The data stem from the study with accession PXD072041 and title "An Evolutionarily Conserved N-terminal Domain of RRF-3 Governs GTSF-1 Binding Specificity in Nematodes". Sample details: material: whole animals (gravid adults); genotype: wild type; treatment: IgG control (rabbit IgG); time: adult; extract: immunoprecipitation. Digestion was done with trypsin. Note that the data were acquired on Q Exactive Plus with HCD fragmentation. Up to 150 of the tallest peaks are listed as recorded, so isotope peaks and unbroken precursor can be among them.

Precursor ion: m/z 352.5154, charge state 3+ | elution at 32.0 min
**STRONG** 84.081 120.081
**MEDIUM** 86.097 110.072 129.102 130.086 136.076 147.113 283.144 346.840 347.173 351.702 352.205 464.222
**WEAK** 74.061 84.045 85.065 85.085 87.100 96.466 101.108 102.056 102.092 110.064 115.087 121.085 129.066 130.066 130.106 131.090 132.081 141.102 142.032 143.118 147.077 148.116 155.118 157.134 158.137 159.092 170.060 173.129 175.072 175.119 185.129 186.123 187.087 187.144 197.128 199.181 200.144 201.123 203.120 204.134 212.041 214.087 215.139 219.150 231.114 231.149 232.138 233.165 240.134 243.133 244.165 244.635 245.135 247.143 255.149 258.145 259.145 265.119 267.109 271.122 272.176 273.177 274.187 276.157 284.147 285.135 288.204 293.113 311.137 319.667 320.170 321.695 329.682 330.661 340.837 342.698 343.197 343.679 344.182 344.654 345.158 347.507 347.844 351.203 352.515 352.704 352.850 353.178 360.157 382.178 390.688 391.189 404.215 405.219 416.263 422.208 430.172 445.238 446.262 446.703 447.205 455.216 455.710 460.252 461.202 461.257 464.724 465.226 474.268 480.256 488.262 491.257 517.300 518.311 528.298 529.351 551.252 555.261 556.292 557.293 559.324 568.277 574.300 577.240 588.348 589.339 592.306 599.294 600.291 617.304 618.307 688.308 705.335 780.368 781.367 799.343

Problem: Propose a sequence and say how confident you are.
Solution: KFYEHFGK (very high, 99%)

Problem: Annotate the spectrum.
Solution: y1 = 147.113 | y1++ = 74.061 | y2 = 204.134 | y4 = 488.262 | y4++ = 244.635 | y5 = 617.304 | y6 = 780.368 | y6++ = 390.688 | y7++ = 464.222 | b4 = 568.277 | b5 = 705.335 | b7++ = 455.216 | y1-H2O = 129.102 | y1-NH3 = 130.086 | y2-H2O = 186.123 | y5-H2O = 599.294 | y6-NH3++ = 382.178 | y7-NH3++ = 455.710 | b2-NH3 = 259.145 | b3-NH3 = 422.208 | b4-NH3 = 551.252 | b5-NH3 = 688.308 | b7-NH3++ = 446.703 | a1 = 101.108 | prec-NH3+++ = 346.840 | prec+++ = 352.515 | int YEH = 430.172 | int FYEH = 577.240 | imm(E-H2O) = 84.045 | imm(K-NH3) = 84.081 | imm(E) = 102.056 | imm(H) = 110.072 | imm(F) = 120.081 | imm(Y) = 136.076 | imm(K-NH3) isotope = 85.085 | imm(F) isotope = 121.085 | y1-H2O isotope = 130.106 | y1-NH3 isotope = 131.090 | y1 isotope = 148.116 | y4++ isotope = 245.135 | prec-NH3+++ isotope = 347.173 | prec-NH3+++ 2nd isotope = 347.507 | prec-NH3+++ 3rd isotope = 347.844 | prec+++ isotope = 352.850 | y6++ isotope = 391.189 | b7-NH3++ isotope = 447.205 | y7++ isotope = 464.724 | y7++ 2nd isotope = 465.226 | y5 isotope = 618.307 | y6 isotope = 781.367